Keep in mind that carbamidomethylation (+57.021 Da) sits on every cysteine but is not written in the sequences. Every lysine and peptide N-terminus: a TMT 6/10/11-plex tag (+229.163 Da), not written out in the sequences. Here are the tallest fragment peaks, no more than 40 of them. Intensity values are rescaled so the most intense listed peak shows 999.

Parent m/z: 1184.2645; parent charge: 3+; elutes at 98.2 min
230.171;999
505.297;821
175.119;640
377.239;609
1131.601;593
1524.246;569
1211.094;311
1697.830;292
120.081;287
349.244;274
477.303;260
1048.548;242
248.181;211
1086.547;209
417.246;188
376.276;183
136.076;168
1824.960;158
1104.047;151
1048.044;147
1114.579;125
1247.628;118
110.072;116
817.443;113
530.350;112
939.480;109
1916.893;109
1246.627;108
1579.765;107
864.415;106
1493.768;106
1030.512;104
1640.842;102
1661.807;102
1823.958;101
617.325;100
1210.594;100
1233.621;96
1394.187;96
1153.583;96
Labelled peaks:
mz,ion
175.119,y1
417.246,y3
617.325,y5
817.443,y7
1131.601,y10
1246.627,y11
1823.958,y16
1048.044,y18²⁺
377.239,b1
505.297,b2
939.480,b6
1086.547,b7
864.415,b13²⁺
1210.594,b19²⁺
1114.579,y10-NH3
349.244,a1
477.303,a2
120.081,F immonium
136.076,Y immonium
230.171,cleaved tag
1048.548,y18²⁺ isotope
1247.628,y11 isotope
1824.960,y16 isotope
Interpretation: FQPYSSFPASDRDLAFFVDQSVTVAELER (confidence 0.90)
Calculated mass: 3549.7619 Da
Bonds covered: 12 of 28
Observed mass: 3549.772 Da

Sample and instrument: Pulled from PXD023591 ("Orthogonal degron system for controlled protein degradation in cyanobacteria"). The sample under study is from Synechococcus elongatus PCC 7942 = FACHB-805. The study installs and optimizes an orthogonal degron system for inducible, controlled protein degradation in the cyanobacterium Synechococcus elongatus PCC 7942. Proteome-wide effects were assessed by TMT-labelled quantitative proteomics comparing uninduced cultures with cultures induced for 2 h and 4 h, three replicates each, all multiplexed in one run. Sample conditions: strain: PCC 7942; method: TMT labelling, nanoLC-MS/MS Q Exactive HF-X, HCD DDA; mixed conditions: uninduced, 2 h induced, 4 h induced degron system (3 replicates each). Protein cleavage by trypsin.